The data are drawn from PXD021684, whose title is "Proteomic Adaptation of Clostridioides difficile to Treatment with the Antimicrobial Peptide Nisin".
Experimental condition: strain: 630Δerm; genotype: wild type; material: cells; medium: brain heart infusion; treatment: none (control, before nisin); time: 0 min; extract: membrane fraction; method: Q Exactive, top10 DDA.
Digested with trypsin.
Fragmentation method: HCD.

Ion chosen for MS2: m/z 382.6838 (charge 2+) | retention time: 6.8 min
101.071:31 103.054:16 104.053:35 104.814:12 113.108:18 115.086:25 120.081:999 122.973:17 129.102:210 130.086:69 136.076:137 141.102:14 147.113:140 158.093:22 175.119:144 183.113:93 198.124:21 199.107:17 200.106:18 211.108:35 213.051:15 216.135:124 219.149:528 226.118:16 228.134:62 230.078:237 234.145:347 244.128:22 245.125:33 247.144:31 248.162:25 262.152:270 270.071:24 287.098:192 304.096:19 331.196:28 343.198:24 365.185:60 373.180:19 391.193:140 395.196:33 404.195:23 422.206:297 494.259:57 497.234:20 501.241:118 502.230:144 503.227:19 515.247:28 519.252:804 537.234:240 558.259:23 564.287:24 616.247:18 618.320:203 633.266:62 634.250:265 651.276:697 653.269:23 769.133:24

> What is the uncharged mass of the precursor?
The expression (m/z − 1.00728) × 2 evaluates to 763.353 Da.

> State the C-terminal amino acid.
Residue: lysine (K).

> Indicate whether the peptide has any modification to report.
No, none.

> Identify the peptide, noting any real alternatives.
{"INDGMSK": "99%"}

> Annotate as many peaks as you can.
147.113 [y1], 234.145 [y2], 365.185 [y3], 422.206 [y4], 537.234 [y5], 651.276 [y6], 228.134 [b2], 129.102 [y1-18], 130.086 [y1-17], 216.135 [y2-18], 404.195 [y4-18], 633.266 [y6-18], 634.250 [y6-17], 211.108 [b2-17], 287.098 [internal NDG], 304.096 [internal DGM], 104.053 [Imm-M]

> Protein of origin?
Sodium:dicarboxylate symporter family protein (CD630_26930, Q183C8), residues 387 to 393.

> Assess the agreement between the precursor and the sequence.
The calculated m/z comes out at 382.6840, for an error of -0.5 ppm.